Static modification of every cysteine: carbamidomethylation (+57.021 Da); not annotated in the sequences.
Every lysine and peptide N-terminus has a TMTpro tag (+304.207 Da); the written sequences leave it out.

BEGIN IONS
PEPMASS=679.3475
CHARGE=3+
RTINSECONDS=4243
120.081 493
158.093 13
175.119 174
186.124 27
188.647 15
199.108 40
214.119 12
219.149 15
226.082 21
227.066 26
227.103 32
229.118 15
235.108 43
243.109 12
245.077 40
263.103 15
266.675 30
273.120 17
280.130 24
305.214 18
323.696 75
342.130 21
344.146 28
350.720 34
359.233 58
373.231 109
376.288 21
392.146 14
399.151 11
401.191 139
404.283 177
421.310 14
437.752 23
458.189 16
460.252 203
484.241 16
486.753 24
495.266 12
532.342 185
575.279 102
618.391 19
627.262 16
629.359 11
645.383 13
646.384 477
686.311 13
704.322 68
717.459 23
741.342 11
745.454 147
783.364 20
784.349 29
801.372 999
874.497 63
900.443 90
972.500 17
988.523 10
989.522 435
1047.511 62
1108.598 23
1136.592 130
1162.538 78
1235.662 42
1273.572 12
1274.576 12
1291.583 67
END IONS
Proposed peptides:
  VQNVEDFVPEDGLDR (confidence 0.99)
PTMs: only the fixed ones
Bonds covered: 12 of 14
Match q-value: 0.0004
Taxon: Mus musculus
Neutral mass: 2035.021 Da
Residues whose order the peaks leave open: G12-D14
What each peak is: y1 at 175.119, y4 at 460.252, y5 at 575.279, y6 at 704.322, y7 at 801.372, y7++ at 401.191, y8 at 900.443, y9 at 1047.511, y10 at 1162.538, y11 at 1291.583, b1 at 404.283, b2 at 532.342, b3 at 646.384, b4 at 745.454, b5 at 874.497, b6 at 989.522, b7 at 1136.592, b8 at 1235.662, y1-NH3 at 158.093, y2-NH3 at 273.120, y6-H2O at 686.311, y7-H2O at 783.364, y7-NH3 at 784.349, y11-H2O at 1273.572, b3-NH3 at 629.359, b6-NH3 at 972.500, a1 at 376.288, a3 at 618.391, a4 at 717.459, a7 at 1108.598, NV-CO internal at 186.124, PE-CO internal at 199.108, NV internal at 214.119, ED-H2O internal at 227.066, PE internal at 227.103, VE internal at 229.118, DF-CO internal at 235.108, QN internal at 243.109, ED internal at 245.077, DF internal at 263.103, PED internal at 342.130, VED internal at 344.146, EDF internal at 392.146, PEDG internal at 399.151, NVED internal at 458.189, PEDGLD internal at 627.262, immonium F at 120.081, whole tag at 305.214, y11-H2O isotope at 1274.576

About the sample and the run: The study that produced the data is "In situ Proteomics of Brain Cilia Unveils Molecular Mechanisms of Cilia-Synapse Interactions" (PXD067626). Source organism: Mus musculus. Sample details: extract: streptavidin-enriched biotinylated proteins; fraction: fraction 2. Digestion: trypsin. Fragmentation by HCD.